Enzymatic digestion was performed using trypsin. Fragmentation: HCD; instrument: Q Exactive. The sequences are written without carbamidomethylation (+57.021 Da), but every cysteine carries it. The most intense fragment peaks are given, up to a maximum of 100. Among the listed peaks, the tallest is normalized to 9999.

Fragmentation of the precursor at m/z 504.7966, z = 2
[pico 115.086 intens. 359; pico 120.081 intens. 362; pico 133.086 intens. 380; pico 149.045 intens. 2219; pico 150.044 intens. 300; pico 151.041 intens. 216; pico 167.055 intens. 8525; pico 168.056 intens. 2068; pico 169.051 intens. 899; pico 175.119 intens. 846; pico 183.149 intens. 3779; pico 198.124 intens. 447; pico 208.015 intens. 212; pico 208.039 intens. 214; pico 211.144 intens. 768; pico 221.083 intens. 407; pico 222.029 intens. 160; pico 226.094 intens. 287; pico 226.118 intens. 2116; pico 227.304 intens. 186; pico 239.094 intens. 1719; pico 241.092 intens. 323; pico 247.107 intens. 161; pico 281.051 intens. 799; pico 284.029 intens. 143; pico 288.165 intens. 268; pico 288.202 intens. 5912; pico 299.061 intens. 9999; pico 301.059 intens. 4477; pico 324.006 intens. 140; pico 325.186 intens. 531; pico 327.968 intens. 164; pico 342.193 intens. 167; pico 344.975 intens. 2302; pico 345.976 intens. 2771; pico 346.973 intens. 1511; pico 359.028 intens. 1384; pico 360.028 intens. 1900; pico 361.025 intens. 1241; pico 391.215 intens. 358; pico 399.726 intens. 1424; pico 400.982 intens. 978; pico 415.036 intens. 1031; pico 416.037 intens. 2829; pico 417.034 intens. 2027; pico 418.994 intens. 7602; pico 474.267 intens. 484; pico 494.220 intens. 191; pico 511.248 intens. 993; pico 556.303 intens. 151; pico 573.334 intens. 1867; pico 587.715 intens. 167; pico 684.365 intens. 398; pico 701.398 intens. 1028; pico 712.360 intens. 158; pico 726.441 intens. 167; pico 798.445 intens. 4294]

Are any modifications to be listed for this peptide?
Nope.

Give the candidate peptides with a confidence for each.
1) PLPQVADIR (confidence 99%)

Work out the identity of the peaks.
175.119	y1
288.202	y2
474.267	y4
573.334	y5
701.398	y6
798.445	y7
399.726	y7++
211.144	b2
556.303	y5-NH3
684.365	y6-NH3
342.193	y6-H2O++
391.215	y7-NH3++
183.149	a2
325.186	int. PQV
511.248	int. PQVAD

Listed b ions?
b2.

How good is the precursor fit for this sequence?
The computed m/z is 504.7955; the error is therefore +2.2 ppm.

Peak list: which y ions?
y1, y2, y4, y5, y6 and y7.